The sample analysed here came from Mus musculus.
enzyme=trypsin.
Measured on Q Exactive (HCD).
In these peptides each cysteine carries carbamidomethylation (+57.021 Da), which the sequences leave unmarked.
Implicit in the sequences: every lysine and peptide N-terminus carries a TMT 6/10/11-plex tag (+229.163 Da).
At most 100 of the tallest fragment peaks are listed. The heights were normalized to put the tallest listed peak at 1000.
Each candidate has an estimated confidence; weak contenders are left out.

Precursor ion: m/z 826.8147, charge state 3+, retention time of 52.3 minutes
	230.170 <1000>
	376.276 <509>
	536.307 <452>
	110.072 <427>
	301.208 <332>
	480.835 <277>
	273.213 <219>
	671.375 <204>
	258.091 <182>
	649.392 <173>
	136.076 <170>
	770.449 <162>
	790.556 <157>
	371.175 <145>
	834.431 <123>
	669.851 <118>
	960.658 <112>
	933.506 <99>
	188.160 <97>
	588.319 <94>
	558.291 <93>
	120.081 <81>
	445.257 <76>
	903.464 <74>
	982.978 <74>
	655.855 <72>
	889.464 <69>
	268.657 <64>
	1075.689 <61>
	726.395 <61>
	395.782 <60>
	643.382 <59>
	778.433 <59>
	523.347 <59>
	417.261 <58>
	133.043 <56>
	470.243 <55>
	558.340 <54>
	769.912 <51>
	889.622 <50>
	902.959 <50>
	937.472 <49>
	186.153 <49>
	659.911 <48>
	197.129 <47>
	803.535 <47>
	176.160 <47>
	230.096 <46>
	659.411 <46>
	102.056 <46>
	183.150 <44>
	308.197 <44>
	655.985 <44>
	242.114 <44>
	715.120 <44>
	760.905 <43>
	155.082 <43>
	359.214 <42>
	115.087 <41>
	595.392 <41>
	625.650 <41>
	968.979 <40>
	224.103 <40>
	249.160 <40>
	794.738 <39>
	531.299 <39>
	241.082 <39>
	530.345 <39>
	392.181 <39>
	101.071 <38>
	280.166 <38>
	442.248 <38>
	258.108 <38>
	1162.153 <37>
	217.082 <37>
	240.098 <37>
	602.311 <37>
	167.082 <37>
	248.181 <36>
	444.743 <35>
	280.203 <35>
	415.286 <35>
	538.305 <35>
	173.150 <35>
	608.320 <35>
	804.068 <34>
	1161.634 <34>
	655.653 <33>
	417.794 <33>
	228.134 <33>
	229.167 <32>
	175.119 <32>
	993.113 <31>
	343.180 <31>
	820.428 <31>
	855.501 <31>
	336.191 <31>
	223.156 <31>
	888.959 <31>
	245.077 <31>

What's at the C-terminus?
Lysine, K.

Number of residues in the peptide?
Residue count: 16.

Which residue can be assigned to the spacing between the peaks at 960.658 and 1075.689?
Between the peaks lies a gap of 115.031, matching aspartate (D), for which the residue mass is 115.027.

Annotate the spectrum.
376.28 is y1; 790.56 is y3; 395.78 is y3++; 889.62 is y4; 960.66 is y5; 480.84 is y5++; 1075.69 is y6; 659.41 is y8++; 301.21 is b1; 558.29 is b3; 671.38 is b4; 770.45 is b5; 933.51 is b6; 273.21 is a1; 643.38 is a4; 228.13 is AVG internal; 371.18 is PCI internal; 392.18 is YID internal; 470.24 is PCIV internal; 102.06 is imm. E; 133.04 is imm. C(cam); 136.08 is imm. Y; 230.17 is cleaved tag; 659.91 is y8++ iso1

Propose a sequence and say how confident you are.
APCIVYIDEIDAVGKK [99%]

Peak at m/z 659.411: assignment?
The ion at m/z 659.411 is y8++, corresponding to the last 8 residues (EIDAVGKK), charge 2+.